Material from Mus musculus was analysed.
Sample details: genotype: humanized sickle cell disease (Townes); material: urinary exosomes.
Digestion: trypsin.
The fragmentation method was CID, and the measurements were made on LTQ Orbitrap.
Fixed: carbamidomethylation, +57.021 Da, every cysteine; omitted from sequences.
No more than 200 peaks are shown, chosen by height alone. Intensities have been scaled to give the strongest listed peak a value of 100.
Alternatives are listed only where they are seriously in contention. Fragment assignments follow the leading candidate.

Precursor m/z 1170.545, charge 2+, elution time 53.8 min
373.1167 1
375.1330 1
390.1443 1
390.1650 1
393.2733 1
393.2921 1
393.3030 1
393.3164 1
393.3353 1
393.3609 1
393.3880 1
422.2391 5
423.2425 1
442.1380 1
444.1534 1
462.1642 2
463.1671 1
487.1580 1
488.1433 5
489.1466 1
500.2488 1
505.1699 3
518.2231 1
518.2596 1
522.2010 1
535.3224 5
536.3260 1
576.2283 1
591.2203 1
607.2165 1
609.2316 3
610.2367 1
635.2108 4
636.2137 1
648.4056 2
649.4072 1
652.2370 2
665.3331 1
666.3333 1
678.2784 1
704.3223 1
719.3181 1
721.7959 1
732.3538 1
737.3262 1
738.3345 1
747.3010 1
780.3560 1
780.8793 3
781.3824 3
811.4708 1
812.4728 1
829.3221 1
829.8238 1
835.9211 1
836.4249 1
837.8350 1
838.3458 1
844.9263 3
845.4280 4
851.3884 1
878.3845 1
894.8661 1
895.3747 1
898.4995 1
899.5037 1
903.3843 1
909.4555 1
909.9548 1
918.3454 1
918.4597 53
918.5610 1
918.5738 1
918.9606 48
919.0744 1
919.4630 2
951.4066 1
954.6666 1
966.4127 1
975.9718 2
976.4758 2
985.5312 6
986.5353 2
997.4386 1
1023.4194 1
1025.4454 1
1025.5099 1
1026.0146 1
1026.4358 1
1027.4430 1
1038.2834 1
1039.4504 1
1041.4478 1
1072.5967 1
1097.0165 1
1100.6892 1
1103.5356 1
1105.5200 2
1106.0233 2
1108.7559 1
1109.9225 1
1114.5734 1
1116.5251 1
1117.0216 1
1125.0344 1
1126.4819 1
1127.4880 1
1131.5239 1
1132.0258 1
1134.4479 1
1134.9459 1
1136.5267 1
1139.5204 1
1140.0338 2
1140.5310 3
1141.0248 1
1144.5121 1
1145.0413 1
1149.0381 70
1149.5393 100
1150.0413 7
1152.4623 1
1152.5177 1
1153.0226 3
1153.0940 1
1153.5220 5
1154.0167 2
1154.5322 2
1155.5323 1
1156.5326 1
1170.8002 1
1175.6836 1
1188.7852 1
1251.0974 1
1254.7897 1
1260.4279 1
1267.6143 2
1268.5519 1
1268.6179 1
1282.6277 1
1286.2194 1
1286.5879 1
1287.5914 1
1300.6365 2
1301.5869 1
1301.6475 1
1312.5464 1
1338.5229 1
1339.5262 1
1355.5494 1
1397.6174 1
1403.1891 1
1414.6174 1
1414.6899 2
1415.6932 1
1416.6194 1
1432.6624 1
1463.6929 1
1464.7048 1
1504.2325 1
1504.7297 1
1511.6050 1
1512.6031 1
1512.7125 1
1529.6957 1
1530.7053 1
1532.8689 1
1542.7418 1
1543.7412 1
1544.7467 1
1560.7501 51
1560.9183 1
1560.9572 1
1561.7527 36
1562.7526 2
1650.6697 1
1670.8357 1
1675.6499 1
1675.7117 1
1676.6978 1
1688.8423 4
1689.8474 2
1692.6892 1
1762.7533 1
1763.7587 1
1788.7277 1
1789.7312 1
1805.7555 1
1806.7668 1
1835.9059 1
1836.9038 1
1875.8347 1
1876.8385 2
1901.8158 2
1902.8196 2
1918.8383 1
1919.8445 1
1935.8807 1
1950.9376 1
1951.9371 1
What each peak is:
y15^2+ 918.4597
y13 1560.7501
y15^2+ isotope 918.9606
y13 isotope 1561.7527
y8 985.5312
y4 535.3224
y3 422.2391
y14 1688.8423
y14^2+ isotope 845.4280
y13^2+ 780.8793
y14^2+ 844.9263
b4 505.1699
y13^2+ isotope 781.3824
y18^2+ isotope 1106.0233
y14 isotope 1689.8474
y13 2nd isotope 1562.7526
y5 648.4056
y11 1300.6365
y16^2+ isotope 976.4758
y15^2+ 2nd isotope 919.4630
y18^2+ 1105.5200
y16^2+ 975.9718
y8 isotope 986.5353
b5 652.2370
b16-17 1901.8158
b16-17 isotope 1902.8196
b15-17 1788.7277
b16 1918.8383
b9-17 1152.4623
y13-18 1542.7418
y13-18 isotope 1543.7412
internal KPYE 518.2596
y12 1463.6929
b16 isotope 1919.8445
internal CVD 375.1330
b11-17 1338.5229
y15 isotope 1836.9038
y7 898.4995
b4-18 487.1580
b15-17 isotope 1789.7312
y9 1114.5734
y4 isotope 536.3260
b13-18 1511.6050
y15-18^2+ 909.4555
y15-18^2+ isotope 909.9548
y11 isotope 1301.6475
y6 811.4708
b14-18^2+ 837.8350
y15 1835.9059
b11^2+ 678.2784
y16 isotope 1951.9371
y18-17^2+ 1097.0165
b14-17 1675.6499
y6 isotope 812.4728
y14-18^2+ isotope 836.4249
y16 1950.9376
b3 390.1443
b15-17^2+ isotope 895.3747
y17^2+ 1025.5099
b11 1355.5494
y7 isotope 899.5037
y12 isotope 1464.7048
b15 1805.7555
y14-18 1670.8357
internal PYEGE 576.2283
b16-17^2+ 951.4066
internal CVDF 522.2010
y17^2+ isotope 1026.0146
b15 isotope 1806.7668
y11-18 1282.6277
y12^2+ 732.3538
y5 isotope 649.4072
y3 isotope 423.2425
b13-18 isotope 1512.6031
y13-18 2nd isotope 1544.7467
b15-17^2+ 894.8661
internal PYE 390.1650
b8-17 1023.4194
y14-18^2+ 835.9211
b14 1692.6892
b12^2+ 721.7959
b11-17 isotope 1339.5262
b15^2+ 903.3843
Proposed sequence: [Carbamyl]-SCVDFKPYEGESSYIIFQK
Conf.: 0.80
Lower-ranked matches: another sequence or form (0.20)